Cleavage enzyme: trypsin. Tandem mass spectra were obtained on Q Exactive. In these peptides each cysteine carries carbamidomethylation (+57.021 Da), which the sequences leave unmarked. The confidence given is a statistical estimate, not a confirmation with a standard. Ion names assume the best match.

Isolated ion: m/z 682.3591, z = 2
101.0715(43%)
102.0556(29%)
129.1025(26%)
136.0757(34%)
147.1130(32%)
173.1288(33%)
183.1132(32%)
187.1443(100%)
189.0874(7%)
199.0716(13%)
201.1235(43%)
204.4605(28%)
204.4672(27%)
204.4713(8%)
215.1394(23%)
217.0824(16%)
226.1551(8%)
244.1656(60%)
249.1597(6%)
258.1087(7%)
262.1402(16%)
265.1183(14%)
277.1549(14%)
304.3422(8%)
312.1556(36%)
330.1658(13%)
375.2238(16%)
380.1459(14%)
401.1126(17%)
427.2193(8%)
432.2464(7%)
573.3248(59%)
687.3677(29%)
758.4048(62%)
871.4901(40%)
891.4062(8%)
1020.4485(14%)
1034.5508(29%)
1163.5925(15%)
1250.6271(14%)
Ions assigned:
147.1130 y1 +K
262.1402 y2 +D
375.2238 y3 +L
573.3248 y5 +PT
687.3677 y6 +N
758.4048 y7 +A
871.4901 y8 +L
1034.5508 y9 +Y
1163.5925 y10 +E
1250.6271 y11 +S
201.1235 b2 +LS
330.1658 b3 +E
129.1025 y1-H2O
183.1132 b2-H2O
312.1556 b3-H2O
173.1288 a2
187.1443 int TL-CO
189.0874 int SE-CO
199.0716 int SE-H2O
215.1394 int TL
217.0824 int SE
249.1597 int YL-CO
277.1549 int YL
380.1459 int SEY
427.2193 int PTLD
102.0556 E immonium
136.0757 Y immonium
Proposed sequence: LSEYLANPTLDK, 0.99
Calculated monoisotopic mass: 1362.7031 Da | Intensity explained: 75% | Cleavages seen: 10 of 11 | Measured neutral mass: 1362.704 Da